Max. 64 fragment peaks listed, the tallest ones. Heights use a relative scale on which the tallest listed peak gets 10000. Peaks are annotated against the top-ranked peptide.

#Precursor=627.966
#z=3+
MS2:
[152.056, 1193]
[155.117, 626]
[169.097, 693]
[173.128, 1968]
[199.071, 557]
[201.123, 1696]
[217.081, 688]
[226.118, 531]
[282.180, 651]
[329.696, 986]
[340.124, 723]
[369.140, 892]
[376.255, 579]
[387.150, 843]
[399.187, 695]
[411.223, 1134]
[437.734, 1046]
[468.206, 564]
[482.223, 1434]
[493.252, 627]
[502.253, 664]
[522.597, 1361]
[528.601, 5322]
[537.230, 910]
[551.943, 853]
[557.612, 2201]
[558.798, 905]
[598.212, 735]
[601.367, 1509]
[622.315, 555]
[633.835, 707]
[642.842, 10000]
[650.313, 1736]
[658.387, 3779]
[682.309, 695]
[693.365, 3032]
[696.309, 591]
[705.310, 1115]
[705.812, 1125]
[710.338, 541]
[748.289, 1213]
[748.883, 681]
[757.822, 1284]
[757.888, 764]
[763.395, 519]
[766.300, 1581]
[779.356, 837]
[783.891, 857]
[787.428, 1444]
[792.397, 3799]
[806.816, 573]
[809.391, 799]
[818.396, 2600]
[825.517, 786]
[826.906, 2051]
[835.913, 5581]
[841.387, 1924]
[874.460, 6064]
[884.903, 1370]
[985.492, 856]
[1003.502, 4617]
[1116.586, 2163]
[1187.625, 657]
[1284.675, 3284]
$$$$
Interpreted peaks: y3 +TKK (376.255); y5 +PQ (601.367); y6 +G (658.387); y6^2 (329.696); y7 +E (787.428); y8 +S (874.460); y8^2 (437.734); y9 +E (1003.502); y9^2 (502.253); y10 +L (1116.586); y10^2 (558.798); y11 +A (1187.625); y12 +P (1284.675); y12^2 (642.842); y13^2 +T (693.365); y14^2 +E (757.888); y15^2 +S[Phospho] (841.387); y16^2 +S (884.903); b2 +LS (201.123); b5 +S[Phospho]ET (598.212); b7 +PA (766.300); y9-H2O (985.492); y9-H2O^2 (493.252); y12-H2O^2 (633.835); y14-H2O^2 (748.883); y15-H3PO4^2 (792.397); y16-H3PO4^2 (835.913); b4-H3PO4 (399.187); b7-H2O (748.289); a2 (173.128); a3 (340.124); PA internal (169.097); ES-H2O internal (199.071); ES internal (217.081); PQ internal (226.118); PAL internal (282.180); PALE internal (411.223)
Candidate sequences:
1) LSS[Phospho]ETPALESEGPQTKK (90%)
2) LSSET[Phospho]PALESEGPQTKK (5%)
Same sequence; the site is what is uncertain.
Modified residues: phosphorylation on S3
Chemical formula: C76H129N20O33P
Explained intensity: 68%
Measured neutral mass: 1880.876 Da
Order not shown by the fragments: P13-Q14, T15-K17

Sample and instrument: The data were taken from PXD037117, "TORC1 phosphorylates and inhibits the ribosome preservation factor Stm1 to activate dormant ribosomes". Species in the dataset: Saccharomyces cerevisiae and Homo sapiens. Recorded for this sample: extract: phosphopeptides (Fe(III)-IMAC enrichment). Spectrometer: Orbitrap Fusion Lumos.